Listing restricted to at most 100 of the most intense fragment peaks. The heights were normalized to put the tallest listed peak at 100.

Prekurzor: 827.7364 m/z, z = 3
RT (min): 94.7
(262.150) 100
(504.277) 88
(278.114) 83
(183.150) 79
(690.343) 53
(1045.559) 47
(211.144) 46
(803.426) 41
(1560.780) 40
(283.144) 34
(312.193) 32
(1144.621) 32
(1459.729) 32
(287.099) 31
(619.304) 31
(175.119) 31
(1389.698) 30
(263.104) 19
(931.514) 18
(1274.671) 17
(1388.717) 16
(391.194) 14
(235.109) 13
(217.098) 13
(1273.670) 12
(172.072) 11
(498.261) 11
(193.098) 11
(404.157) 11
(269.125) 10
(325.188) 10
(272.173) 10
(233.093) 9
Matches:
#1 GGYFDGNPLTADEVNKLADLESR, very strong, 99%
Precursor error: +2.2 ppm
Share of listed intensity explained: 88%
Backbone bonds with an ion: 15 of 22
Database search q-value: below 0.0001
Precursor neutral mass: 2480.187 Da
Peak labels:
y2	262.150
y4	504.277
b3	278.114
internal PL-CO	183.150
y6	690.343
y9	1045.559
internal PL	211.144
y7	803.426
y14	1560.780
internal PLT	312.193
y10	1144.621
y13	1459.729
internal DGN	287.099
y5	619.304
y1	175.119
internal FD	263.104
y8	931.514
y11+i	1274.671
y12	1388.717
y3	391.194
internal FD-CO	235.109
y11	1273.670
internal GN	172.072
internal GNP	269.125
internal NPL	325.188

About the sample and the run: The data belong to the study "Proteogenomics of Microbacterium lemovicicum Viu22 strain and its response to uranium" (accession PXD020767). The material is from Microbacterium sp. LEw-1055. Peptides were generated by digestion with trypsin. The mass spectrometer was Q Exactive HF.